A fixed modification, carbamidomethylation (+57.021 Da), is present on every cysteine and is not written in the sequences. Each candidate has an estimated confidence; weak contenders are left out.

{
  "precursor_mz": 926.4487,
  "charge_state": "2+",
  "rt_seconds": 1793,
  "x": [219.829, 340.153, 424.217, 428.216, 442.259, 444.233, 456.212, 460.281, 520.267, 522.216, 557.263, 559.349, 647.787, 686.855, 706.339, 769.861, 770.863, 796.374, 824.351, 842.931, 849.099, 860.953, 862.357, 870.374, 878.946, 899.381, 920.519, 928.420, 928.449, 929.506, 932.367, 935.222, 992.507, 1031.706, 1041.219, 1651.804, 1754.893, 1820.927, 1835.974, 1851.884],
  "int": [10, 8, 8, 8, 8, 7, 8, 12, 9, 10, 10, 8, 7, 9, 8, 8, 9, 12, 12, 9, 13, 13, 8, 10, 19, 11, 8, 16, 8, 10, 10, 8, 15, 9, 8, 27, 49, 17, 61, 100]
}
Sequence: EALQDM[Oxidation]GVQGM[Oxidation]TVLEAK
Confidence in the match: very likely
Elemental formula: C76H130N20O29S2
Theoretical neutral mass: 1850.8754 Da
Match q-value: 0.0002
From protein: Nitrogen regulatory protein P-II (glnB, A0A0H3C8U4)
Location: 18-34
Precursor neutral mass: 1850.883 Da
Residues the ladder does not order: E1-A2, Q4-D5, M6-V8, Q9-T12, L14-K17
Fragment ions:
424.217	b4-H2O+
442.259	y4-H2O+
460.281	y4+
557.263	b5+
559.349	y5+
769.861	y14++
992.507	y9+
1651.804	y15+
1851.884	precursor+

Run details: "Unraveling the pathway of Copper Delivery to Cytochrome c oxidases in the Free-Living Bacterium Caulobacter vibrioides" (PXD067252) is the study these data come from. The specimen is from Caulobacter vibrioides NA1000. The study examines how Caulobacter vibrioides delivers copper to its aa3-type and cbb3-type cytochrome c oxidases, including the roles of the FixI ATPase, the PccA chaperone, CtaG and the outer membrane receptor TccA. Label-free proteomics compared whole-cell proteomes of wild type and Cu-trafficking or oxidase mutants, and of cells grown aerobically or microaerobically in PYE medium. Sample details: strain: NA1000; material: whole cells. Digestion was done with trypsin. Instrument used: timsTOF Pro.